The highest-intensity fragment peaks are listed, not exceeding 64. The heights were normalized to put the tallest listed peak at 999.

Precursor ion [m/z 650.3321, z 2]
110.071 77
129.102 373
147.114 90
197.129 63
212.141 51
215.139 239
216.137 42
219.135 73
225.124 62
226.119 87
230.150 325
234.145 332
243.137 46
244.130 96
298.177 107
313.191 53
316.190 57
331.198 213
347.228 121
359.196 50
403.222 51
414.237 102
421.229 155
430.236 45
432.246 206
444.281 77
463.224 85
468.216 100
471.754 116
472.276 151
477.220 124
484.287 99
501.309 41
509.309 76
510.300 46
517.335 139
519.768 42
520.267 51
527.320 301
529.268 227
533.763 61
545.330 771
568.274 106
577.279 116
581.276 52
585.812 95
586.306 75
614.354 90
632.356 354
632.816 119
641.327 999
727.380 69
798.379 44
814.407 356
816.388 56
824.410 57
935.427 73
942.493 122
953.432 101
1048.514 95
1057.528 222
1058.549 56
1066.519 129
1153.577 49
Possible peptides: {"ELDKSNEHLSK": "very strong, 99%"}
Taxon: Methanococcus maripaludis
Neutral mass: 1298.650 Da
Peaks accounted for:
110.07 → Imm-H
129.10 → y1-H2O
147.11 → y1
215.14 → a2
216.14 → y2-H2O
225.12 → b2-H2O
234.15 → y2
243.14 → b2
244.13 → int DK
347.23 → y3
468.22 → b8-H2O^2
471.75 → y8^2
477.22 → b8^2
484.29 → y4
520.27 → y9-H2O^2
529.27 → y9^2
533.76 → b9^2
568.27 → b10-H2O^2
577.28 → b10^2
585.81 → y10^2
641.33 → parent-H2O^2
727.38 → y6
814.41 → y7
935.43 → b8-H2O
942.49 → y8
953.43 → b8
1048.51 → b9-H2O
1057.53 → y9
1066.52 → b9
1153.58 → y10-NH3

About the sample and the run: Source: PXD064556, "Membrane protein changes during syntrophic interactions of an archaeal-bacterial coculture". Organisms in this study: Nitratidesulfovibrio vulgaris str. Hildenborough and Methanococcus maripaludis S2. Sample details: treatment: monoculture; material: whole cells; medium: CCMA medium, anaerobic, 37 °C; time: stationary phase. Enzymatic digestion was performed using trypsin. Tandem mass spectra were obtained on Orbitrap Exploris 480 by means of HCD fragmentation.